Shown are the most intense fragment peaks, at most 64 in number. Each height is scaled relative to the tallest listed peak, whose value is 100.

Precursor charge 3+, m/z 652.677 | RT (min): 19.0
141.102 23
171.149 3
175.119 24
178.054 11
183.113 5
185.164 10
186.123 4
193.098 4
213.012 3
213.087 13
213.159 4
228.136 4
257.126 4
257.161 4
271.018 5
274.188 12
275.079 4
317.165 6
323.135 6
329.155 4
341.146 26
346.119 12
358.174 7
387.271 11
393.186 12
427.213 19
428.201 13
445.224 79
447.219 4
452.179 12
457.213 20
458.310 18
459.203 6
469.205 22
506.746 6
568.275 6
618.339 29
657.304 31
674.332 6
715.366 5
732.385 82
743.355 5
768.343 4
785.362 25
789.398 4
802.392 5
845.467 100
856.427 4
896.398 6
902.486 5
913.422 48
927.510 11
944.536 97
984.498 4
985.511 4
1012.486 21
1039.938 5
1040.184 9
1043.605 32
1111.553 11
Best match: [Carbamidomethyl]-KMQPDQQVVINC[Carbamidomethyl]AIVR (80%) or K[Carbamidomethyl]MQPDQQVVINC[Carbamidomethyl]AIVR (10%)
Protein match: Vasodilator-stimulated phosphoprotein (VASP, P50552)
Protein's organism: Homo sapiens
Measured neutral mass: 1955.009 Da
What each peak is under the best match:
| m/z | ion |
|---|---|
| 175.12 | y1 |
| 185.16 | VI-CO internal |
| 186.12 | b1 |
| 213.09 | PD internal |
| 213.16 | VI internal |
| 228.14 | QV internal |
| 257.13 | QQ internal |
| 257.16 | y2-NH3 |
| 274.19 | y2 |
| 275.08 | NC[Carbamidomethyl] internal |
| 317.17 | b2 |
| 329.16 | b5^2+ |
| 341.15 | QPD internal |
| 346.12 | NC[Carbamidomethyl]A internal |
| 387.27 | y3 |
| 393.19 | b6^2+ |
| 427.21 | b3-H2O |
| 428.20 | b3-NH3 |
| 445.22 | b3 |
| 457.21 | b7^2+ |
| 458.31 | y4 |
| 459.20 | INC[Carbamidomethyl]A internal |
| 469.21 | QPDQ internal |
| 506.75 | b8^2+ |
| 568.28 | PDQQV internal |
| 618.34 | y5 |
| 657.30 | b5 |
| 732.39 | y6 |
| 768.34 | b6-NH3 |
| 785.36 | b6 |
| 845.47 | y7 |
| 896.40 | b7-NH3 |
| 913.42 | b7 |
| 927.51 | y8-NH3 |
| 944.54 | y8 |
| 984.50 | a8 |
| 1012.49 | b8 |
| 1043.61 | y9 |
| 1111.55 | b9 |

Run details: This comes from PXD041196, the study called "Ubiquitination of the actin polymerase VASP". The analysed material came from Homo sapiens. Sample conditions: strain: HEK293; material: immunoprecipitated Myc-VASP gel band; genotype: overexpression of Myc-tagged human VASP; treatment: MG-132; dose: 10 µM; time: 1 h; extract: Myc immunoprecipitation. Cleavage enzyme: trypsin. Spectra were acquired by HCD fragmentation; the instrument was Q Exactive HF.